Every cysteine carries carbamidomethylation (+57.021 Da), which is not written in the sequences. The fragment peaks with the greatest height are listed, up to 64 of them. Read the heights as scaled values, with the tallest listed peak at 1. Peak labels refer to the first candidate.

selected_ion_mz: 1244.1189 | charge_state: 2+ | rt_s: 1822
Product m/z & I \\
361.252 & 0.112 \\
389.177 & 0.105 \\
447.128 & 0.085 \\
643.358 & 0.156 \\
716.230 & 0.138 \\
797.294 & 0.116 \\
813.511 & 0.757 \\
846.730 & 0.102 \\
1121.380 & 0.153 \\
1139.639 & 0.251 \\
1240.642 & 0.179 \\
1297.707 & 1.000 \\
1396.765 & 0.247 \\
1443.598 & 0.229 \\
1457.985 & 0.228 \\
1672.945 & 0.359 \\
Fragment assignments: y3 +TLK 361.252, y7 813.511, y11 1139.639, y13 +GT 1297.707, y14 +V 1396.765, y16 +YL 1672.945, b5 447.128, b8 +PGD 716.230, b9-H2O 797.294
Potential peptides:
- GGDCGPGDVYLVGTGPGDPELLTLK, probable, 90%
Precursor error: +9.4 ppm; Intensity explained: 73%; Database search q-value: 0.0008

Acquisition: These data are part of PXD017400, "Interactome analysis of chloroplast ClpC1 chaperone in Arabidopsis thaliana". Species sampled: Arabidopsis thaliana. Recorded for this sample: material: rosette leaf, StrepTactin affinity eluate. Proteolytic enzyme: trypsin. Mass spectrometer used: Q Exactive.